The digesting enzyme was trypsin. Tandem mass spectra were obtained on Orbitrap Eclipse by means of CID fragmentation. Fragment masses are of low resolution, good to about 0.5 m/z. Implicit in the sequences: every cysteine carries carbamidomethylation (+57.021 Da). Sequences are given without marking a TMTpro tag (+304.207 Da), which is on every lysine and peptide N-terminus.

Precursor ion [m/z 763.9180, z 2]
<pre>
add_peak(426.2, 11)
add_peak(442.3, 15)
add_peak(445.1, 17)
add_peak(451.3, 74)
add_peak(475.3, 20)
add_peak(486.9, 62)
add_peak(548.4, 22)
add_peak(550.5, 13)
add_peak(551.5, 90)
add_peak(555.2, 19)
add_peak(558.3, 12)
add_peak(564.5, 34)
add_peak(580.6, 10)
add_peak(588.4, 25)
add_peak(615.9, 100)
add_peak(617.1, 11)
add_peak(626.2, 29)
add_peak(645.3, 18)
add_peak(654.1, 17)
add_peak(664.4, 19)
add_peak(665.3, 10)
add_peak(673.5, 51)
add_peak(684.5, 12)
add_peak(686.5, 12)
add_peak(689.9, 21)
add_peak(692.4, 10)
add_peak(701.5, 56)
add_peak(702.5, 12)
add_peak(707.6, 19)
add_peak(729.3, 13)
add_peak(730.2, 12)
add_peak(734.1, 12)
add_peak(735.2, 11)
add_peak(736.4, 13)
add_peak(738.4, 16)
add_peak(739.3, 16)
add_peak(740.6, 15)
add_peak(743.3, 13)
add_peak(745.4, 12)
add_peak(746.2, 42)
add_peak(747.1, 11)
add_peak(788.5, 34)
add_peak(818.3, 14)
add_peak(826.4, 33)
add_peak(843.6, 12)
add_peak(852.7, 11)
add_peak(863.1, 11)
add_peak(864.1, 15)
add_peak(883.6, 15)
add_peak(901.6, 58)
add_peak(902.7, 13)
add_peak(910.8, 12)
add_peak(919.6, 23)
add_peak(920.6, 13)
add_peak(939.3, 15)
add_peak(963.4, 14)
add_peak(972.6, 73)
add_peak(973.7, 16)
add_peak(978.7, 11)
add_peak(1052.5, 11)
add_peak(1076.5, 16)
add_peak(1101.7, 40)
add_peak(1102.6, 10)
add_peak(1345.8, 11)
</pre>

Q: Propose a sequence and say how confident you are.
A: AVLLSLAEEDY
Certainty: 0.99

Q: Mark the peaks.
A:
426.2,y(3)
475.3,b(2)
555.2,y(4)
588.4,b(3)
626.2,y(5)
673.5,a(4)
701.5,b(4)
702.5,b(4) isotope
739.3,y(6)
788.5,b(5)
826.4,y(7)
883.6,b(6)-18
901.6,b(6)
902.7,b(6) isotope
939.3,y(8)
972.6,b(7)
973.7,b(7) isotope
1052.5,y(9)
1101.7,b(8)
1102.6,b(8) isotope
1345.8,b(10)

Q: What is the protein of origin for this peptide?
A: Phosphorylase b kinase gamma catalytic chain, skeletal muscle/heart isoform (PHKG1, Q16816), residues 377 to 387.

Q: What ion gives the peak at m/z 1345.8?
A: The peak at m/z 1345.8 belongs to b(10), i.e. the first 10 residues (AVLLSLAEED), charge 1+.

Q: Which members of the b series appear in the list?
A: b2, b3, b4, b5, b6, b7, b8 and b10.

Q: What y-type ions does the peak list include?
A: y3, y4, y5, y6, y7, y8 and y9.